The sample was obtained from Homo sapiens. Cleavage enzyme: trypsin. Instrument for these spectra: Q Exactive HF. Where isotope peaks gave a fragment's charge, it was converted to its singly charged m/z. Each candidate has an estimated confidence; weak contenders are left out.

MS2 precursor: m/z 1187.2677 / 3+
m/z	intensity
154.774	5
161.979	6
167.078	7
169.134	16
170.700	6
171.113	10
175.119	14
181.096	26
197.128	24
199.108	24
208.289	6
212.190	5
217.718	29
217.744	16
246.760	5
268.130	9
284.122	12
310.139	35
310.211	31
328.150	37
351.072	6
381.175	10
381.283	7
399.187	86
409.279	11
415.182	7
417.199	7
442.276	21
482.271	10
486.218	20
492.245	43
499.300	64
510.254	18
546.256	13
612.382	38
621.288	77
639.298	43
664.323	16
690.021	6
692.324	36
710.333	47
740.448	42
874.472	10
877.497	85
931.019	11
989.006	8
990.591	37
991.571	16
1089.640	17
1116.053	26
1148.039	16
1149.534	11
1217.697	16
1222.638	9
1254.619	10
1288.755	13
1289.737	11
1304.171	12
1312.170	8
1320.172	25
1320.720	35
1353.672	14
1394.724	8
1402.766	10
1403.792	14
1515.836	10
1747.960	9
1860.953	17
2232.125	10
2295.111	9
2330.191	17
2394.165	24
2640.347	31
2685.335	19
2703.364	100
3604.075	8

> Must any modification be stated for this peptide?
Yes. The peptide carries the following: cyclisation to pyroglutamate on the N-terminus and oxidation on M15.

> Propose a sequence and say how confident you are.
1) [Gln->pyro-Glu]-QLSPTEAFPVLVGDM[Oxidation]DNSGSLNAQVIHQLGPGLR (confidence 0.99)

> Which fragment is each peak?
int(LG) = 171.113, y1 = 175.119, int(PT-H2O) = 181.096, a2 = 197.128, int(PT) = 199.108, int(PTE-H2O) = 310.139, int(PVL) = 310.211, int(PTE) = 328.150, int(PTEA) = 399.187, int(PVLV) = 409.279, int(SPTE) = 415.182, y4 = 442.276, y5-NH3 = 482.271, b5-H2O = 492.245, y5 = 499.300, b5 = 510.254, int(PTEAF) = 546.256, y6 = 612.382, b6-H2O = 621.288, b6 = 639.298, b7-H2O = 692.324, b7 = 710.333, y7 = 740.448, y8 = 877.497, y18++ = 931.019, y9 = 990.591, y10 = 1089.640, y22-CH4SO++ = 1116.053, y22++ = 1148.039, y11 = 1217.697, y12 = 1288.755, y13 = 1402.766, y22 = 2295.111, y23-CH4SO = 2330.191, y23 = 2394.165, y26-H2O = 2685.335, y26 = 2703.364

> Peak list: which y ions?
y1, y4, y5, y6, y7, y8, y9, y10, y11, y12, y13, y18, y22, y23 and y26.

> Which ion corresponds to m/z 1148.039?
The peak at m/z 1148.039 is the ion y22++, which here means the last 22 residues (GDMDNSGSLNAQVIHQLGPGLR), charge 2+.

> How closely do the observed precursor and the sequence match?
The theoretical m/z is 1187.2665, which gives an error of +1.0 ppm.

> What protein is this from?
Mitochondrial import receptor subunit TOM40 homolog (TOMM40, O96008), residues 140 to 173.